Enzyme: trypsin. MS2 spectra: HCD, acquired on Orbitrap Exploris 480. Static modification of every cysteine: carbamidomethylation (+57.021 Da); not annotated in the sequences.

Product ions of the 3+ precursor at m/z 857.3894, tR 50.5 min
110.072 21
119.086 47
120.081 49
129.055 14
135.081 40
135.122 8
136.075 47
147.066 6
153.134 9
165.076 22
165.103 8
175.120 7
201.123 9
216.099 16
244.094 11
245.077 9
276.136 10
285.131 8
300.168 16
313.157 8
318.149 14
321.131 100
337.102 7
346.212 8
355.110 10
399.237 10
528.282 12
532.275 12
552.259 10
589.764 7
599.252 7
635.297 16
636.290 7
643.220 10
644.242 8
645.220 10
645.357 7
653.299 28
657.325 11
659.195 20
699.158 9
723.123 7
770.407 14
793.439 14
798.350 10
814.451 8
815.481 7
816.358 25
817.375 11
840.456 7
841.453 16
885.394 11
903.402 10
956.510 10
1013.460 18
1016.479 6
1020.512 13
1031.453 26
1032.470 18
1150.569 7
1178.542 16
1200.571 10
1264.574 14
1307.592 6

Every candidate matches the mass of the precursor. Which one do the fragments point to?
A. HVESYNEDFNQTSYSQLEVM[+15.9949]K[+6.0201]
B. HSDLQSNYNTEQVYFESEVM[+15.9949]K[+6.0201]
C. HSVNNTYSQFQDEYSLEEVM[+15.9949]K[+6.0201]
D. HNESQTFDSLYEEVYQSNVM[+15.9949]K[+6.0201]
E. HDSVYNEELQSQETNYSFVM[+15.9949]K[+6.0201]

Answer: C, HSVNNTYSQFQDEYSLEEVM[+15.9949]K[+6.0201]. Counting the matched b and y ions gives 4 for A, 4 for B, 15 for C, 3 for D and 3 for E.

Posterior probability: 99%
Interpreted peaks: immonium F at 120.081; immonium Y at 136.075; b6 at 653.299; b9 at 1031.453; b7 at 816.358; immonium H at 110.072; b9-H2O at 1013.460; b10 at 1178.542; y2 at 300.168; b6-H2O at 635.297; int(NT) at 216.099; y7-CH4SO at 793.439; y10 at 1264.574; b6-H2O++ at 318.149; y6 at 770.407; y8 at 1020.512; y4 at 528.282; y5 at 657.325; int(QD) at 244.094; b8-H2O at 885.394; b7-H2O at 798.350; b5 at 552.259; b8 at 903.402; int(QF) at 276.136; y3 at 399.237; y10-CH4SO at 1200.571; y8-CH4SO at 956.510; y1 at 153.134; int(SL) at 201.123; int(DE) at 245.077; y1-H2O at 135.122; b10++ at 589.764